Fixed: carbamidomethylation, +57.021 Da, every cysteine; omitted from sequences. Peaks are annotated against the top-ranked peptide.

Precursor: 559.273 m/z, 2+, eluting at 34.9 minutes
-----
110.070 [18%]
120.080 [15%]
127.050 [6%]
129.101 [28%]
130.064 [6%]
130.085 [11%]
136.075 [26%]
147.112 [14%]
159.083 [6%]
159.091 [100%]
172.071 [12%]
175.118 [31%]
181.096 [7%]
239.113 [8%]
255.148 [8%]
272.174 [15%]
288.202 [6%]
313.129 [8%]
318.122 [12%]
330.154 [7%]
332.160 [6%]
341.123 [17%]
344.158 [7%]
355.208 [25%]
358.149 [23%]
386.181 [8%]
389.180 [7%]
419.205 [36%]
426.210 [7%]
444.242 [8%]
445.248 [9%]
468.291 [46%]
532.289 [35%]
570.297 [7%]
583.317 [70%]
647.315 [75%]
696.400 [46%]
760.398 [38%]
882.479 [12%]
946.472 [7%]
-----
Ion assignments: y1 (175.118); y3 (419.205); y4 (532.289); y5 (647.315); y6 (760.398); y7 (946.472); b2 (172.071); b3 (358.149); y3-CH4SO (355.208); y4-CH4SO (468.291); y5-CH4SO (583.317); y6-CH4SO (696.400); y7-CH4SO (882.479); b3-NH3 (341.123); a3 (330.154); imm(W) (159.091)
Peptide call: GNWLDLPM[+15.9949]R - 99%
Mods: oxidation on M8
Explained intensity: 70%
Backbone bonds with an ion: 6 of 8
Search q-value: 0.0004
Source protein: Aldehyde dehydrogenase (Fjoh_4713, A5FAQ7)

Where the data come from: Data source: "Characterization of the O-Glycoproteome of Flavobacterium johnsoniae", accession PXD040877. The sample was taken from Flavobacterium johnsoniae UW101. Conditions of this sample: strain: UW101; material: soluble fraction; extract: SDS-PAGE gel bands, trypsin digest. The sample was digested using trypsin. Run on Orbitrap Fusion Lumos.